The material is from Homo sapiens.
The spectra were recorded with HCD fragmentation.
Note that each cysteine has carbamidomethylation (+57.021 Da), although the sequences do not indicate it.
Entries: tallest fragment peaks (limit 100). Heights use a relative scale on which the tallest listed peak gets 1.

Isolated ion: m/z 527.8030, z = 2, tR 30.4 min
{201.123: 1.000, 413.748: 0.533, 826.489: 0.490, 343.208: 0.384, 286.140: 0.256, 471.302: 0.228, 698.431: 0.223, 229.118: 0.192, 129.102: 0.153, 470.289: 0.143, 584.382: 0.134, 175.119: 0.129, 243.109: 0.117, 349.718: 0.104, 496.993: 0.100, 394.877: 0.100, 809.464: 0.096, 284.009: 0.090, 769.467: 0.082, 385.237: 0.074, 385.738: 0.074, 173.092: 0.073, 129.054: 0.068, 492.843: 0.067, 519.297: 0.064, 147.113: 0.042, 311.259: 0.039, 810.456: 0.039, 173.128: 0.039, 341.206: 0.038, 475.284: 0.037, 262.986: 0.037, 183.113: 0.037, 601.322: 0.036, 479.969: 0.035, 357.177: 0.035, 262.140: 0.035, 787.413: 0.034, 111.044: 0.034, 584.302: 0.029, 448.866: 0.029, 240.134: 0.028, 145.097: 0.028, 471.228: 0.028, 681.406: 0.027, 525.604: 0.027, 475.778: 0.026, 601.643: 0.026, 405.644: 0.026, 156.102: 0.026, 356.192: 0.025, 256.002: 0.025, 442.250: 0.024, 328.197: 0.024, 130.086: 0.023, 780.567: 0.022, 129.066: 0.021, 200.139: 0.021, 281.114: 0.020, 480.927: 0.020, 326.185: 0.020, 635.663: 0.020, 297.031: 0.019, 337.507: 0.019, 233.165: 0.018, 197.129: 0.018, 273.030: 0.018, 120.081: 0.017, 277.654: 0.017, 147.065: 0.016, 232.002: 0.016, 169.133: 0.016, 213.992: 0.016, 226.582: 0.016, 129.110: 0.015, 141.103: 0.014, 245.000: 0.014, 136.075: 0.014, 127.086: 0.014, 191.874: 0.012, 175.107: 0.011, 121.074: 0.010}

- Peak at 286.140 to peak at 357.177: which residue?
  It works out to 71.037, which fits alanine (A) (residue mass 71.037).

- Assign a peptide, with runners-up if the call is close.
  DIGANLKPAR
P(correct): 99%

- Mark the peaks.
  201.123 a2, 413.748 y8++, 826.489 y8, 343.208 y3, 286.140 b3, 471.302 y4, 698.431 y6, 229.118 b2, 470.289 y9++, 584.382 y5, 175.119 y1, 243.109 int GAN, 349.718 y6++, 769.467 y7, 385.237 y7++, 385.738 y7++ isotope, 341.206 y6-NH3++, 357.177 b4, 584.302 b6, 681.406 y6-NH3, 356.192 int IGAN, 129.066 int GA, 326.185 y3-NH3

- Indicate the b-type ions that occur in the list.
  b2, b3, b4 and b6.

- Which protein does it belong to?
  Bifunctional epoxide hydrolase 2 (EPHX2, P34913), residues 185 to 194.

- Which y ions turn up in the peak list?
  y1, y3, y4, y5, y6, y7, y8 and y9.

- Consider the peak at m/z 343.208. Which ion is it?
  Peak at m/z 343.208, assigned y3: the last 3 residues (PAR), charge 1+.